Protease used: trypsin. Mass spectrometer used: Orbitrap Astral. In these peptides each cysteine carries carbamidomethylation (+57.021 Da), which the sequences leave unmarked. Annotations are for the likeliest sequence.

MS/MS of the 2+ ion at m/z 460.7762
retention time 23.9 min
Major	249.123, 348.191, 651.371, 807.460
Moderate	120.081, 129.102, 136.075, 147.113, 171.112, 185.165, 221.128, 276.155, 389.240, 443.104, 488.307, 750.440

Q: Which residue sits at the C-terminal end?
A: Lysine, symbol K.

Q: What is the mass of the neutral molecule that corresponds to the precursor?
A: Neutral mass = 2 × (m/z − 1.00728) = 919.538 Da.

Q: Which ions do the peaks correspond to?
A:
mz,ion
129.102,y1-H2O
136.075,Y immonium
147.113,y1
171.112,b2
276.155,y2
389.240,y3
488.307,y4
651.371,y5
750.440,y6
807.460,y7

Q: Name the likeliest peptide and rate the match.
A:
  LGVYVLEK - 0.99

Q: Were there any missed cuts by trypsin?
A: Count: 0.

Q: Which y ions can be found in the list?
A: y1, y2, y3, y4, y5, y6 and y7.